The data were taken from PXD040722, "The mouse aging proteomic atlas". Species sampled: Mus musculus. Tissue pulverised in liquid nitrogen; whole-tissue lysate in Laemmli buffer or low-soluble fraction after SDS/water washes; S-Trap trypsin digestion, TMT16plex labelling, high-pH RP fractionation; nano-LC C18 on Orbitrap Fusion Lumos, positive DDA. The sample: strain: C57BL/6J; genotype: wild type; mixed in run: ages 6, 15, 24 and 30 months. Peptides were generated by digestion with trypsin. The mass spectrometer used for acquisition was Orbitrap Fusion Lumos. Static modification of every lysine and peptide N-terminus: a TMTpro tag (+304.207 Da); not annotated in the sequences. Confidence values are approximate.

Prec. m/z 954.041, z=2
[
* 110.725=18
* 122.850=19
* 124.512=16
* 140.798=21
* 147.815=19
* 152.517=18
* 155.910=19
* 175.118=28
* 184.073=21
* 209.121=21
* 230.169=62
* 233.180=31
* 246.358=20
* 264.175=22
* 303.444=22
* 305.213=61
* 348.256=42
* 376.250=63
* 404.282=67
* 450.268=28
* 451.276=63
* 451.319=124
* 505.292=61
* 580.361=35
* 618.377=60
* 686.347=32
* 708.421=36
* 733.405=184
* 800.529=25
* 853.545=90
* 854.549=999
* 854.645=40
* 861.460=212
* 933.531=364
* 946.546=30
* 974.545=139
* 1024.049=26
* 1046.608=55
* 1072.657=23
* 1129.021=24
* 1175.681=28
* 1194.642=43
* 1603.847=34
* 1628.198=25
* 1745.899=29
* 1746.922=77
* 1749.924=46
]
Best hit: AELDQLPGAQEK
Match probability: 99%
Competing matches: none
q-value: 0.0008; Protein's organism: Mus musculus; Residues whose order the peaks leave open: P7-A9
What each peak is:
305.21  intact tag
348.26  a(1)
376.25  b(1)
451.32  y(1)
505.29  b(2)
580.36  y(2)
618.38  b(3)
708.42  y(3)
733.41  b(4)
861.46  b(5)
933.53  y(6)
946.55  a(6)
974.55  b(6)
1046.61  y(7)